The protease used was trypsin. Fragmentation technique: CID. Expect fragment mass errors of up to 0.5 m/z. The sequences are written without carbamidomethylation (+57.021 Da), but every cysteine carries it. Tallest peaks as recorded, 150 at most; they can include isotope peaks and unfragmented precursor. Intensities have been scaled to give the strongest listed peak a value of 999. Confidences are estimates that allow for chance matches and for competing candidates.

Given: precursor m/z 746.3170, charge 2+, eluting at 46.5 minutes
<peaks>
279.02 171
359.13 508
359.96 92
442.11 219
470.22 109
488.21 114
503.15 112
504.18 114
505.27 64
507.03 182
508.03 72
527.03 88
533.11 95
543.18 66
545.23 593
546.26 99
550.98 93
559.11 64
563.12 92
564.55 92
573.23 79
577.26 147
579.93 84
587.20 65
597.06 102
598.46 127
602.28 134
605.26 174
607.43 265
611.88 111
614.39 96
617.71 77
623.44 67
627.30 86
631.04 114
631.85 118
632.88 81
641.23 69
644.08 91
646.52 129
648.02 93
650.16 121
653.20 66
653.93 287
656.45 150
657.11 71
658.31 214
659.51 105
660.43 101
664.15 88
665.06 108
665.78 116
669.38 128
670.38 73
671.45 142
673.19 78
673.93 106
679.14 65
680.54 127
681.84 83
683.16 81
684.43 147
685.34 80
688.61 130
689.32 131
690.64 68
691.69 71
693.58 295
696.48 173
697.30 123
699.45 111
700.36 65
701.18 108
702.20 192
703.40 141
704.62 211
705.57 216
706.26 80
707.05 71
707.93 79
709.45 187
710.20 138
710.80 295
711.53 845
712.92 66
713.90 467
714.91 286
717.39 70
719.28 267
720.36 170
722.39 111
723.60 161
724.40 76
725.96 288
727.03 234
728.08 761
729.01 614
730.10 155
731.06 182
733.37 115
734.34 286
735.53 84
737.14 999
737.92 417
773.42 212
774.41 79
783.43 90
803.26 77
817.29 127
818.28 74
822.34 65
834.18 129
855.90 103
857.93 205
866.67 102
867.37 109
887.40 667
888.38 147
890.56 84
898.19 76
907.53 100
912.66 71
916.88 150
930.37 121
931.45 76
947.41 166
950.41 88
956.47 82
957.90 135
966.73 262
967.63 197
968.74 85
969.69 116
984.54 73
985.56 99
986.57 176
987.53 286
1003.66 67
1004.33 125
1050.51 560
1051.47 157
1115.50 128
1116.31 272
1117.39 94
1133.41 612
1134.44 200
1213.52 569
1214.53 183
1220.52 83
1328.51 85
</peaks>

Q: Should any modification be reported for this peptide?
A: No, nothing to report.

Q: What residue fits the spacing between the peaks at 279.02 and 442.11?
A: They sit 163.09 apart, and that matches tyrosine (Y) (residue mass 163.06).

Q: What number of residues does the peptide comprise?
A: A total of 12 residues.

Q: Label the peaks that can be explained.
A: y3 359.13, y4 488.21, y5 545.23, y6 658.31, y7 773.42, y8 887.40, y9 1050.51, y10 1213.52, y10(2+) 607.43, y11 1328.51, b2 279.02, b3 442.11, b4 605.26, b5 719.28, b6 834.18, b7 947.41, b8 1004.33, b9 1133.41, y4-18 470.22, y6-17 641.23, b4-18 587.20, b5-18 701.18, b5-17 702.20, b6-17 817.29, b7-17 930.37, a4 577.26, prec-18(2+) 737.14, y3 M+1 359.96, y5 M+1 546.26, y7 M+1 774.41, b6-17 M+1 818.28, y8 M+1 888.38, b7-17 M+1 931.45, y9 M+1 1051.47, b9 M+1 1134.44, y10 M+1 1214.53

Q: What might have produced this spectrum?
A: YDYYNDLGEPDK - very strong, 99%

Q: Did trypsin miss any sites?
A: The peptide contains none.

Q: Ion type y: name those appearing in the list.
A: y3, y4, y5, y6, y7, y8, y9, y10 and y11.